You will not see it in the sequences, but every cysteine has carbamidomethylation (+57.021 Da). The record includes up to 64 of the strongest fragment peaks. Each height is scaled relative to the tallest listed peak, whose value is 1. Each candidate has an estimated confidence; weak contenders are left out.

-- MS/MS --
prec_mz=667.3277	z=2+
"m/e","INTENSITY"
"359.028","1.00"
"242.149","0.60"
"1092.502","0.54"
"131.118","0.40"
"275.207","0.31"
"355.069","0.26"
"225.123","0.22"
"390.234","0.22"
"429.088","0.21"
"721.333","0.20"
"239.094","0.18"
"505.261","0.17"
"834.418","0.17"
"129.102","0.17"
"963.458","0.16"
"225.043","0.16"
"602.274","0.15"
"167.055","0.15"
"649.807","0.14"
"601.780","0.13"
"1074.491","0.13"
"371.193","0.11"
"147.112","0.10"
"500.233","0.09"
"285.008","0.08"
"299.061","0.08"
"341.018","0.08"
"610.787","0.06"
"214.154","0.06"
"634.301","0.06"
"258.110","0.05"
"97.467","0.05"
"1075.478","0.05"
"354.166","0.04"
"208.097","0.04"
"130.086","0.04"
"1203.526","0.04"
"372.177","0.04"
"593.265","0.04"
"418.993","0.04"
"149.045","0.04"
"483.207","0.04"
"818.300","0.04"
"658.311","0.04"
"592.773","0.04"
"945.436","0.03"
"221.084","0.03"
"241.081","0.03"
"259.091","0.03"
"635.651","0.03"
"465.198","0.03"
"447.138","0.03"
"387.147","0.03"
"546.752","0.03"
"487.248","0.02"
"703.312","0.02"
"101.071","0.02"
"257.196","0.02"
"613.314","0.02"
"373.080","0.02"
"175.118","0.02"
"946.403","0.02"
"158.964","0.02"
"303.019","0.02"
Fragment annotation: none made
Top candidate: not identified
Measured neutral mass: 1332.641 Da

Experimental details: Taxon: Homo sapiens. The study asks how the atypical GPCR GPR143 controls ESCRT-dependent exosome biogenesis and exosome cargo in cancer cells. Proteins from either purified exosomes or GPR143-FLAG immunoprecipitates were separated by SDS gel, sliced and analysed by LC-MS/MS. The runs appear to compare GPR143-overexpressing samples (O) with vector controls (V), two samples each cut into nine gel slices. What were the spectra measured on? Q Exactive.